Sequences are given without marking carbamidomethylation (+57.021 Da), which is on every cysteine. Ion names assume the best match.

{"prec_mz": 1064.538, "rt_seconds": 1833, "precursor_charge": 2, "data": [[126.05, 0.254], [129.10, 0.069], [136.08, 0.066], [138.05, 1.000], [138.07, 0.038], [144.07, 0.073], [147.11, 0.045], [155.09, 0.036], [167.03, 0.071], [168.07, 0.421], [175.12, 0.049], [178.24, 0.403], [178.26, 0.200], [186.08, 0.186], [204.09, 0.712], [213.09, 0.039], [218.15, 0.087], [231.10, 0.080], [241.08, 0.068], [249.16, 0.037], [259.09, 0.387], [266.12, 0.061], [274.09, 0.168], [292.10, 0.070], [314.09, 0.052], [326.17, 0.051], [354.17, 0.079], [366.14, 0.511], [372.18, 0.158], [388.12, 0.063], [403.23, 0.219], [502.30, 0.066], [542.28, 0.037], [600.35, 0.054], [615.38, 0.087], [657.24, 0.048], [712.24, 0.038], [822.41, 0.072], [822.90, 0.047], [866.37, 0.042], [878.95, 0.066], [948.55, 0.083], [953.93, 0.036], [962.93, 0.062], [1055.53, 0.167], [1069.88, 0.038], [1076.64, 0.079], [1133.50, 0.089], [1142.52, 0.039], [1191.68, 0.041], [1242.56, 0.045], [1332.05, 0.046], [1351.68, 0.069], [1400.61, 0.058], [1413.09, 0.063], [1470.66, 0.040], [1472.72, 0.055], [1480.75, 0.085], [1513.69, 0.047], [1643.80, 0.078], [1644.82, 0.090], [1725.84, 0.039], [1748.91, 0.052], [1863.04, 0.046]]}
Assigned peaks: {"y1-H2O+": 129.10, "Imm-Y": 136.08, "y1+": 147.11, "y2+": 218.15, "a2+": 231.10, "b2-H2O+": 241.08, "b2+": 259.09, "b3-H2O+": 354.17, "b3+": 372.18, "y4+": 403.23, "y5+": 502.30, "y6+": 615.38, "y14++": 822.41, "y15++": 878.95, "y9+": 948.55, "parent-H2O++": 1055.53, "y10+": 1076.64, "y11+": 1191.68, "b11+": 1400.61, "y13+": 1480.75, "b12+": 1513.69, "y14+": 1643.80, "b14+": 1725.84}
Best match: EEIIYECDKGYILVGQAK
Certainty: 0.99
Mods: only the fixed ones | Elemental formula: C95H150N22O31S | Calculated monoisotopic mass: 2127.0558 Da | From protein: C4b-binding protein alpha chain (C4BPA, P04003) | Order not shown by the fragments: E6-C7, G10-Y11, G15-Q16

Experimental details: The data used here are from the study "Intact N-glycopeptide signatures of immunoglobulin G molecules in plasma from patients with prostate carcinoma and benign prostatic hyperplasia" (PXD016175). Sample origin: Homo sapiens. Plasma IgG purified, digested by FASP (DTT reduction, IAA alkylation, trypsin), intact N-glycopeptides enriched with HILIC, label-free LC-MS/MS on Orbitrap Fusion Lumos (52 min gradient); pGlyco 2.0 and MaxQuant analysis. Sample conditions: material: blood plasma, purified IgG; clinical group: prostate carcinoma; extract: HILIC N-glycopeptide enrichment. Proteolysis: trypsin. These are HCD spectra acquired on Orbitrap Fusion Lumos.